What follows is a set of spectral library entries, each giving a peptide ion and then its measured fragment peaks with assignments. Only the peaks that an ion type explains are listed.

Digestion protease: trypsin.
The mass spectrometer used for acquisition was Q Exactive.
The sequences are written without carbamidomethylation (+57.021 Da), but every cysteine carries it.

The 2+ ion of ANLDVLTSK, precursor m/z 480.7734
101.108	3	K immonium
129.103	78	y1-H2O
130.087	26	y1-NH3
147.113	51	y1
158.093	21	a2
169.061	66	b2-NH3
185.165	9	internal VL-CO
186.088	100	b2
187.108	15	internal DV-CO
187.145	6	internal LT-CO
197.128	4	internal LT-H2O
200.140	40	internal NL-CO
201.123	11	internal LD-CO
213.160	12	internal VL
215.103	23	internal DV
215.139	9	internal LT
228.134	16	internal NL
229.119	14	internal LD
234.146	61	y2
282.146	6	b3-NH3
299.172	4	b3
317.183	7	y3-H2O
328.188	31	internal LDV
335.193	86	y3
397.173	16	b4-NH3
430.266	12	y4-H2O
448.278	41	y4
547.345	37	y5
662.373	48	y6
775.460	29	y7
Certainty: confident